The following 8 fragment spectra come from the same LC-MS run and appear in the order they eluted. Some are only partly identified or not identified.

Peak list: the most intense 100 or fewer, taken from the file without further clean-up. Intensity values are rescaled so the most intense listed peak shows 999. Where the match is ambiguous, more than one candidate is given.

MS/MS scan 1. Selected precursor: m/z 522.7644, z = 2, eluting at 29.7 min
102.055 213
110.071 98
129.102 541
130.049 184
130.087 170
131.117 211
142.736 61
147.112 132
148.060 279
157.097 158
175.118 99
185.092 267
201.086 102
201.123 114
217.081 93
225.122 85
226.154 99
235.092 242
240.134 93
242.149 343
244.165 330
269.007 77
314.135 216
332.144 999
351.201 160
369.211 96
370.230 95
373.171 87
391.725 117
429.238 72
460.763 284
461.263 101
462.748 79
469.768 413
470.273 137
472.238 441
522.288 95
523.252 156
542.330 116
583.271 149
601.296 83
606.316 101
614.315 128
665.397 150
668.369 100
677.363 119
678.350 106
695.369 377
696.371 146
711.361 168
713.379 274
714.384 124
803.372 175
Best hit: unassigned

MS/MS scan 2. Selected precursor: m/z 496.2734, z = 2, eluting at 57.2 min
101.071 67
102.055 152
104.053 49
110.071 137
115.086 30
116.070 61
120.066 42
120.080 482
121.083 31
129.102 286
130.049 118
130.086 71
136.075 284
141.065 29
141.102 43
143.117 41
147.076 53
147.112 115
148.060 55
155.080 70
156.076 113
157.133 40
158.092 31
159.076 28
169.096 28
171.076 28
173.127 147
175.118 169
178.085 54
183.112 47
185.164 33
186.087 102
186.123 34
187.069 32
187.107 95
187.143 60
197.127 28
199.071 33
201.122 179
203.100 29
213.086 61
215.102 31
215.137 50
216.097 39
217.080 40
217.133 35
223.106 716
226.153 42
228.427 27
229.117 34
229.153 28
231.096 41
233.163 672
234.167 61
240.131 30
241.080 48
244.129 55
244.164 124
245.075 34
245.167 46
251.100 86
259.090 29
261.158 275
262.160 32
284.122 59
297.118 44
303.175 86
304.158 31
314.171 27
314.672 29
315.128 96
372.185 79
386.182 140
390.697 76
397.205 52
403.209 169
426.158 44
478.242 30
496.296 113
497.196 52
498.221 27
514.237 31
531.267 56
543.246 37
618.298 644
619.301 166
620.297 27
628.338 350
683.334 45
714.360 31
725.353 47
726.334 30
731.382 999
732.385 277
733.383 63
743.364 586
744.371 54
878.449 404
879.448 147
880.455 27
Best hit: IFISQPMR
P(correct): 0.95
Modifications: none
Calculated monoisotopic mass: 990.5321 Da
Precursor error: +0.2 ppm
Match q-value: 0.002
Protein: DUF4406 domain-containing protein (GXM18_07875, A0ABX6JDR3)
Residues: 3-10
Fragment ions: 175.12 is y1, 403.21 is y3, 531.27 is y4, 618.30 is y5, 731.38 is y6, 878.45 is y7, 261.16 is b2, 158.09 is y1-NH3, 386.18 is y3-NH3, 514.24 is y4-NH3, 714.36 is y6-NH3, 233.16 is a2, 101.07 is immonium Q, 104.05 is immonium M, 120.08 is immonium F, 121.08 is immonium F+i, 234.17 is a2+i, 262.16 is b2+i, 619.30 is y5+i, 732.39 is y6+i, 733.38 is y6+2i, 879.45 is y7+i, 880.46 is y7+2i

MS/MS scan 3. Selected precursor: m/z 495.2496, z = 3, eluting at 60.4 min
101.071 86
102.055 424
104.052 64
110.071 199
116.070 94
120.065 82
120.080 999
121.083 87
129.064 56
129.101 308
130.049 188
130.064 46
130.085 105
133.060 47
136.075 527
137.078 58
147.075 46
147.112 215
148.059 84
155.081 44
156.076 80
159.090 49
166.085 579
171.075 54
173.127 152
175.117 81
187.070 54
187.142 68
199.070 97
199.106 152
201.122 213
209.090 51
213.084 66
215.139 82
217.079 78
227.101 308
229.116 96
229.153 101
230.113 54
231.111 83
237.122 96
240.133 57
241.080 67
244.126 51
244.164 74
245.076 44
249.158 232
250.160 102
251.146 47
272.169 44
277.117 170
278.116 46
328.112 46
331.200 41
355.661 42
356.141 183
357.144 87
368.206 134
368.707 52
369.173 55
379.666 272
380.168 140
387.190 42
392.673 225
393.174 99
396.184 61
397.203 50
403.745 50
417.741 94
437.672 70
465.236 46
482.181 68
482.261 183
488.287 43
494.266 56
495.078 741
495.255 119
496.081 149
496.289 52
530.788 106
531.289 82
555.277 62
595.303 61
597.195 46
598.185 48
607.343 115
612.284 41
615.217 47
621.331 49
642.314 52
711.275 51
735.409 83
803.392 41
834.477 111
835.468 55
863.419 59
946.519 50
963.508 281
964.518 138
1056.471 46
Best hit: KEVHLQVEPEEF
P(correct): 0.70
Fragment ions: 166.09 is y1, 607.34 is b5, 735.41 is b6, 368.21 is b6^2, 834.48 is b7, 417.74 is b7^2, 963.51 is b8, 482.26 is b8^2, 530.79 is b9^2, 595.30 is b10^2, 277.12 is y2-H2O, 240.13 is b2-H2O, 356.14 is int(EPE), 101.07 is immonium Q, 102.06 is immonium E, 110.07 is immonium H, 120.08 is immonium F, 121.08 is immonium F+i, 357.14 is int(EPE)+i, 368.71 is b6^2+i, 531.29 is b9^2+i, 964.52 is b8+i

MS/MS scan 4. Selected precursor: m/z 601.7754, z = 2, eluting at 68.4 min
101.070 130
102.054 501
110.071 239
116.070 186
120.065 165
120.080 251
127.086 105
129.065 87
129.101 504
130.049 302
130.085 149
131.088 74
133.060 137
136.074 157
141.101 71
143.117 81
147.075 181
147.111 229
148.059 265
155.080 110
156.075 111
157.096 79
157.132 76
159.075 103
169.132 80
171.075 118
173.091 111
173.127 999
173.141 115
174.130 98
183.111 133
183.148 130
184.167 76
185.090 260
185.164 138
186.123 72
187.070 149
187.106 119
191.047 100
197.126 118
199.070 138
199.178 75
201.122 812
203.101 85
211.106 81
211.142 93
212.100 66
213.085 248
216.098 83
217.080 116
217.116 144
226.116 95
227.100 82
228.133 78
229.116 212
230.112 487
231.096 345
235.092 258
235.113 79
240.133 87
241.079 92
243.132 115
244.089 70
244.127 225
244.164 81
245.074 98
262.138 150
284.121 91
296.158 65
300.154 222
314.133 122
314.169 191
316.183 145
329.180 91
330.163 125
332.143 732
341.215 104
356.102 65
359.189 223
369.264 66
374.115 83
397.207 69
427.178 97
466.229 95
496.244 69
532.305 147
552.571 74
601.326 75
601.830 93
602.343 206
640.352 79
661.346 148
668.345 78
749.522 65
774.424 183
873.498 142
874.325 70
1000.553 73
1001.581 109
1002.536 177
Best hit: no peptide assigned

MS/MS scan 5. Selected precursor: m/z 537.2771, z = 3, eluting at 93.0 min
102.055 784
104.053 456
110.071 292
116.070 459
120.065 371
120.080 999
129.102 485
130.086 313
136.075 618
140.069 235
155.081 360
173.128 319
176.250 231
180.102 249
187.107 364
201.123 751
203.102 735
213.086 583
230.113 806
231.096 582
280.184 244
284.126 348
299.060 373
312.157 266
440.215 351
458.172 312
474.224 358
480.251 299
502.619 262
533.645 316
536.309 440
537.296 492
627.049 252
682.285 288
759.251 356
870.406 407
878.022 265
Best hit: no reliable match

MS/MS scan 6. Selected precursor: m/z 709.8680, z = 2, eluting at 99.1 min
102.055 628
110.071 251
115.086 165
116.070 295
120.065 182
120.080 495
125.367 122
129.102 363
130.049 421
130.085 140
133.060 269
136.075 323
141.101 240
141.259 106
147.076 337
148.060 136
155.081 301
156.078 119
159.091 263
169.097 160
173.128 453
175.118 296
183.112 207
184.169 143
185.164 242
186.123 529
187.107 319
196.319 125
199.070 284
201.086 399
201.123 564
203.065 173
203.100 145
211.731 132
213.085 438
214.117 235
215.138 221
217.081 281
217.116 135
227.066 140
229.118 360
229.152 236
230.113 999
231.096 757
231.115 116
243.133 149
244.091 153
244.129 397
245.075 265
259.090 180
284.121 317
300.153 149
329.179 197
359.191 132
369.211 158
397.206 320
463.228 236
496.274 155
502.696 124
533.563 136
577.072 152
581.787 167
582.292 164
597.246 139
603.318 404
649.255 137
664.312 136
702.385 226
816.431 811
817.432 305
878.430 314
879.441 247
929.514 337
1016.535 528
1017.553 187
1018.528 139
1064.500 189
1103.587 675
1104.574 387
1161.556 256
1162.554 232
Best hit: SDLSSINVELWR
P(correct): 0.99
Modifications: none
Calculated monoisotopic mass: 1417.7201 Da
Precursor error: +0.9 ppm
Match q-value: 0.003
Protein: DUF4367 domain-containing protein (GXM18_12440, A0ABX6J817)
Residues: 261-272
Fragment ions: 175.12 is y1, 603.32 is y4, 702.39 is y5, 816.43 is y6, 929.51 is y7, 1016.54 is y8, 1103.59 is y9, 203.07 is b2, 102.06 is immonium E, 159.09 is immonium W, 817.43 is y6+i

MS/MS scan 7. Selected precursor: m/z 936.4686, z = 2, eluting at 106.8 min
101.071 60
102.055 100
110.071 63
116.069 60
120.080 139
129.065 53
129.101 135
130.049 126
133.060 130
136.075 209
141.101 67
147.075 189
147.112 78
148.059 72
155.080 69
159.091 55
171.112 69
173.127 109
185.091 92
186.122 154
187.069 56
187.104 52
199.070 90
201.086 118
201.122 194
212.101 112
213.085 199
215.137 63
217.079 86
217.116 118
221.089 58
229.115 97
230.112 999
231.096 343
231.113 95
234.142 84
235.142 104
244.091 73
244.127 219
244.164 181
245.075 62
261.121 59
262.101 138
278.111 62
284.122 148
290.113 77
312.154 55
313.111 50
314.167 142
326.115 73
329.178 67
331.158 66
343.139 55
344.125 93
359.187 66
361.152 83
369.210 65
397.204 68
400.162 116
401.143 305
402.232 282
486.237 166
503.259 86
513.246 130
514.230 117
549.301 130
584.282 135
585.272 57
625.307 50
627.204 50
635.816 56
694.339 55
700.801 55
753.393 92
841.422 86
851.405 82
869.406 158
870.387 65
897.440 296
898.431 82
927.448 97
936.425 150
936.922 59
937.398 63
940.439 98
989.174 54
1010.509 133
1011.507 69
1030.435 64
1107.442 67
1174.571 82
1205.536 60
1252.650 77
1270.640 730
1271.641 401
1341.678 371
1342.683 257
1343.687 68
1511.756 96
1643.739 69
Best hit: QTMGIAPYLGSGFFPASK
P(correct): 0.99
Modifications: none
Calculated monoisotopic mass: 1870.9288 Da
Precursor error: -3.3 ppm
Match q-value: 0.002
Protein: Phage capsid protein (GXM18_17890, A0ABX6JAP0)
Residues: 23-40
Fragment ions: 147.11 is y1, 234.14 is y2, 402.23 is y4, 549.30 is y5, 753.39 is y7, 897.44 is y9, 1270.64 is y12, 635.82 is y12^2, 1341.68 is y13, 230.11 is b2, 361.15 is b3, 129.10 is y1-H2O, 217.12 is y2-NH3, 212.10 is b2-H2O, 213.09 is b2-NH3, 343.14 is b3-H2O, 344.13 is b3-NH3, 400.16 is b4-H2O, 401.14 is b4-NH3, 513.25 is b5-H2O, 514.23 is b5-NH3, 584.28 is b6-H2O, 585.27 is b6-NH3, 101.07 is a1, 171.11 is int(GI), 261.12 is int(PY), 290.11 is int(TMG), 120.08 is immonium F, 136.08 is immonium Y, 231.11 is b2+i, 1271.64 is y12+i, 1342.68 is y13+i, 1343.69 is y13+2i

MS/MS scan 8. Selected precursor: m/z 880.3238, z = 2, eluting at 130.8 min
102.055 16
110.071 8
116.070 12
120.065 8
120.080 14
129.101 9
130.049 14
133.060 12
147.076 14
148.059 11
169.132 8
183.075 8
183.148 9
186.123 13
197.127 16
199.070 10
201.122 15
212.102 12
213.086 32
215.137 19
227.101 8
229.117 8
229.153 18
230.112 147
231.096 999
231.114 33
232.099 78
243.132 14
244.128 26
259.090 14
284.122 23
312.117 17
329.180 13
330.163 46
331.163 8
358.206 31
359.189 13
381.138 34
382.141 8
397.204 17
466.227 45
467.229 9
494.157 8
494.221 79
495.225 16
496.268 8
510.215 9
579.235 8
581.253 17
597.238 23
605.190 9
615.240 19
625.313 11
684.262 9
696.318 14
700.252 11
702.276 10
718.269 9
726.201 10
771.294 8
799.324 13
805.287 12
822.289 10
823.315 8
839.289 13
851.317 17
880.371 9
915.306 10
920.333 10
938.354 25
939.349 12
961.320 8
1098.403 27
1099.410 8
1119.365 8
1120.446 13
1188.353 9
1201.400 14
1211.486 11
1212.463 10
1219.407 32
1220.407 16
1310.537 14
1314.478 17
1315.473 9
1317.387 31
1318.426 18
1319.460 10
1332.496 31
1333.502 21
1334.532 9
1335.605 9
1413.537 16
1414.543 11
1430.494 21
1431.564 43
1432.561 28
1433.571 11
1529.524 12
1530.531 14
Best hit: no reliable match

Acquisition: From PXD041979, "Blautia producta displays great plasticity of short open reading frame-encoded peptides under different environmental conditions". The sample analysed here came from Blautia producta ATCC 27340 = DSM 2950. These conditions combined YCFA or BHI medium, different pH values and supplements (yeast extract, short-chain fatty acids or LPS). Full proteomes and low-molecular-weight fractions (after acidic or basic depletion of large proteins) were analysed by bottom-up proteomics, and two conditions were also analysed by top-down proteomics. Experimental condition: strain: DSM 2950; genome: CP039126; material: cells; time: exponential phase; medium: YCFA; extract: low-molecular-weight fraction, basic depletion (ACN/TEAB). Protease: trypsin. These are HCD spectra.